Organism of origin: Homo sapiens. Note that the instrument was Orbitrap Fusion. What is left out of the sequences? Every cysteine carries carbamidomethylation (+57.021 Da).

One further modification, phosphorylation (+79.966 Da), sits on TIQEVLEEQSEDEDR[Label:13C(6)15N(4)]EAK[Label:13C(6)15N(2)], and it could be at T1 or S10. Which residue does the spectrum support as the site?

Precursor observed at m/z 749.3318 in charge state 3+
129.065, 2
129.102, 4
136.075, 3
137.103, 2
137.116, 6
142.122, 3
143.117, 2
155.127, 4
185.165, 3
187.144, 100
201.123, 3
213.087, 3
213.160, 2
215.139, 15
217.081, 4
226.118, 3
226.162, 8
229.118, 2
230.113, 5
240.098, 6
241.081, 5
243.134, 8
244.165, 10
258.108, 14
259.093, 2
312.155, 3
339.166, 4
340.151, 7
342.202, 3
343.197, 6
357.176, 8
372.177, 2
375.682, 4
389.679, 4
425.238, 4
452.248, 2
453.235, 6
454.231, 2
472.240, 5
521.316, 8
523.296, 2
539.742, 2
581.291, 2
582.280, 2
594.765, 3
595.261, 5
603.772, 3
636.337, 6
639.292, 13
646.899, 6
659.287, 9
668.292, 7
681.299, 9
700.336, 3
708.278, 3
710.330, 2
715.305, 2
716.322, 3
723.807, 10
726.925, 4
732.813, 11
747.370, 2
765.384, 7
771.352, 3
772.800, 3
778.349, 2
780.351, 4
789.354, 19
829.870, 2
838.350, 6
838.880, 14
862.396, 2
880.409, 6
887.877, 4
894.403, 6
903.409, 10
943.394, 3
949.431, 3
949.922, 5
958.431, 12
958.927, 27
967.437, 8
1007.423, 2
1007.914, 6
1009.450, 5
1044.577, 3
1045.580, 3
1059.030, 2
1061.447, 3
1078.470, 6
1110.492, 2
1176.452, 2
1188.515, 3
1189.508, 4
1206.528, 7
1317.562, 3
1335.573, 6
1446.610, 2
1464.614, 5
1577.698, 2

The modification sits at S10, so the peptide is TIQEVLEEQS[Phospho]EDEDR[Label:13C(6)15N(4)]EAK[Label:13C(6)15N(2)]. The modification must be on S10, not on T1, to fit b2 at 215.139, b3 at 343.197 and y13^2 at 838.350.

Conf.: confident, 99%
Peak identities: 137.116 is y1-H2O | 155.127 is y1 | 185.165 is int(VL-CO) | 187.144 is a2 | 201.123 is int(EV-CO) | 213.160 is int(VL) | 215.139 is b2 | 226.162 is y2 | 229.118 is int(EV) | 230.113 is int(QE-CO) | 240.098 is int(QE-H2O) | 241.081 is int(EE-H2O) | 243.134 is int(LE) | 258.108 is int(QE) | 259.093 is int(EE) | 339.166 is int(QEV-H2O) | 342.202 is int(EVL) | 343.197 is b3 | 357.176 is int(QEV) | 372.177 is int(LEE) | 454.231 is b4-H2O | 472.240 is b4 | 521.316 is y4 | 539.742 is y9-H3PO4^2 | 603.772 is y10-H3PO4^2 | 636.337 is y5 | 668.292 is y11-H3PO4^2 | 708.278 is y11-H2O^2 | 732.813 is y12-H3PO4^2 | 747.370 is y6-H2O | 765.384 is y6 | 772.800 is y12-H2O^2 | 789.354 is y13-H3PO4^2 | 838.350 is y13^2 | 862.396 is y7-H2O | 880.409 is y7 | 887.877 is y14^2 | 903.409 is y15-H3PO4^2 | 943.394 is y15-H2O^2 | 967.437 is y16-H3PO4^2 | 1007.423 is y16-H2O^2 | 1007.914 is y16-NH3^2 | 1009.450 is y8 | 1078.470 is y9-H3PO4 | 1176.452 is y9 | 1206.528 is y10-H3PO4 | 1335.573 is y11-H3PO4 | 1577.698 is y13-H3PO4